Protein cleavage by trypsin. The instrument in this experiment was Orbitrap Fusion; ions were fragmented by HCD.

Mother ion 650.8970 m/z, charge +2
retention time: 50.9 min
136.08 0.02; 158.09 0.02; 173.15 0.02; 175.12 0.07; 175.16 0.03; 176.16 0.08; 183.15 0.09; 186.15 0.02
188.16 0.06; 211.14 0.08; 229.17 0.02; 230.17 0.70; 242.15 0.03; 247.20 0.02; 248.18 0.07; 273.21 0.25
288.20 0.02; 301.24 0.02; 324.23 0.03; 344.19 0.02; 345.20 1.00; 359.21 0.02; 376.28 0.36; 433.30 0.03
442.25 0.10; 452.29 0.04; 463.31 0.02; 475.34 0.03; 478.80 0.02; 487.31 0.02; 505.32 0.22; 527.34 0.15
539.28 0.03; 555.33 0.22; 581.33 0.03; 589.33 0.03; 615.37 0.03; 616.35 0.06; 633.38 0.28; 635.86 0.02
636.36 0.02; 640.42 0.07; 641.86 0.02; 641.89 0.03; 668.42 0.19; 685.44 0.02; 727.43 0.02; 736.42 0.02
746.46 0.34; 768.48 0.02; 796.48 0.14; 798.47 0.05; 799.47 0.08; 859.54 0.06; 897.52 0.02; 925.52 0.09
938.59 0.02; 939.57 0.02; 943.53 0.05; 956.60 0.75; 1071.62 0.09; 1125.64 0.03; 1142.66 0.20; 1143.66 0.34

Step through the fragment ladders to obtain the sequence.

The precursor sits at m/z 650.8970 with charge 2+, so the neutral mass is 1299.779 Da.

Reading the y ions from the C-terminus, with water plus a proton (19.018) as the start:
y1 376.28: +357.26 = K(+229.16)
y2 505.32: +129.04 = E
y3 633.38: +128.06 = Q
y4 746.46: +113.08 = L/I
y5 859.54: +113.08 = L/I
y6 956.60: +97.06 = P
The last y ion falls 344.19 short of MH+, which corresponds to D with the terminal +229.16

b series, reading in from the N-terminus, initial value a proton (1.007):
b1 345.20: +344.19 = D with the terminal +229.16
b2 442.25: +97.05 = P
b3 555.33: +113.08 = L/I
b4 668.42: +113.09 = L/I
b5 796.48: +128.06 = Q
b6 925.52: +129.04 = E
Remaining mass between the last b ion and MH+ - H2O: 357.26 = K(+229.16)

matched_peptide = (tmt)-DPILQEK(tmt); calculated_mass = 1299.780 Da. The steps do not tell L from I, so the letters chosen there are not shown by the ladders.

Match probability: 0.99
What each peak is:
mz,ion
376.28,y1 +K(tmt)
505.32,y2 +E
633.38,y3 +Q
746.46,y4 +L
859.54,y5 +I
956.60,y6 +P
478.80,y6^2
345.20,b1 +(tmt)-D
442.25,b2 +P
555.33,b3 +I
668.42,b4 +L
796.48,b5 +Q
925.52,b6 +E
487.31,y2-18
615.37,y3-18
616.35,y3-17
938.59,y6-18
939.57,y6-17
527.34,a3
640.42,a4
768.48,a5
897.52,a6
641.89,parent-18^2
183.15,int PI-28
211.14,int PI
242.15,int LQ
324.23,int PIL
452.29,int PILQ
581.33,int PILQE
230.17,tag ion